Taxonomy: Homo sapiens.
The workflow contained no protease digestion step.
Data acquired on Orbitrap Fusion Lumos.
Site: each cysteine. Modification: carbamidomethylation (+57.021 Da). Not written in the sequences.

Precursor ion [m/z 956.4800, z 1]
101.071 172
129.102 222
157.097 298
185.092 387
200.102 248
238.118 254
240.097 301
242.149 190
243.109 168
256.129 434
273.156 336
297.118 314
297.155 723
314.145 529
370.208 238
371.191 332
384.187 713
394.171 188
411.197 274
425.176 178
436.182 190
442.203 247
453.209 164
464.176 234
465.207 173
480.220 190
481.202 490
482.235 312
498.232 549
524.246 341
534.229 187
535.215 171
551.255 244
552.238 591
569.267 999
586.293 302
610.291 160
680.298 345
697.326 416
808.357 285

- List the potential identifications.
  SPAQNAQQL, probability 0.99

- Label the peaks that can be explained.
  101.071 Imm-Q; 157.097 a2; 185.092 b2; 200.102 int AQ; 242.149 y2-H2O; 243.109 int QN; 256.129 b3; 297.155 int PAQ; 314.145 int AQN; 370.208 y3-H2O; 384.187 b4; 411.197 int PAQN; 442.203 int QNAQ; 480.220 b5-H2O; 481.202 b5-NH3; 482.235 int PAQNA; 498.232 b5; 551.255 b6-H2O; 552.238 b6-NH3; 569.267 b6; 610.291 int PAQNAQ; 680.298 b7-NH3; 697.326 b7; 808.357 b8-NH3

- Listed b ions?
  b2, b3, b4, b5, b6 and b7.

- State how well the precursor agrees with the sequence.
  The m/z calculates to 956.4796, so the error is +0.4 ppm.

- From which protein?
  Engulfment and cell motility protein 1 (ELMO1, Q92556), residues 80 to 88.

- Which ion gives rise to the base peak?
  The peak at m/z 569.267 is b6: the first 6 residues (SPAQNA), charge 1+.